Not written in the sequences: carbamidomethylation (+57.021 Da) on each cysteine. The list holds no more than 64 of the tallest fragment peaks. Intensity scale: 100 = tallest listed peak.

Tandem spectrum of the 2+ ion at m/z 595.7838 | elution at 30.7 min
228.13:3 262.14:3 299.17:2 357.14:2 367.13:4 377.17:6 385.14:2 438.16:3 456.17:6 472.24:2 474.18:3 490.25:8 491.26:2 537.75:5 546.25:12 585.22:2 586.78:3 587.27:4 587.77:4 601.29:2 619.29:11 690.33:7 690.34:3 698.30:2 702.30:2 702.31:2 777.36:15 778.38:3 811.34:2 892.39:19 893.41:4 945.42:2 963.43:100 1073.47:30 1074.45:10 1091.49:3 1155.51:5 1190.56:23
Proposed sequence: VQADSAELDDK (99%)
Modifications: none | Chemical formula: C48H79N13O22 | Calculated mass: 1189.5463 Da | Explained intensity: 84% | Bonds covered: 9 of 10 | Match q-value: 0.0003
Peaks accounted for: {"228.13": "b2", "262.14": "y2", "299.17": "b3", "377.17": "y3", "472.24": "y4-H2O", "490.25": "y4", "546.25": "y10++", "586.78": "prec-H2O++", "587.27": "prec-NH3++", "587.77": "prec-NH3++ isotope", "601.29": "y5-H2O", "619.29": "y5", "690.33": "y6", "777.36": "y7", "892.39": "y8", "945.42": "y9-H2O", "963.43": "y9", "1073.47": "y10-H2O", "1074.45": "y10-NH3", "1091.49": "y10", "1190.56": "prec"}

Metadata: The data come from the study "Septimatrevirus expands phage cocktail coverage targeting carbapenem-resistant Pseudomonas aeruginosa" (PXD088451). For digestion, trypsin was used. Recorded on timsTOF HT.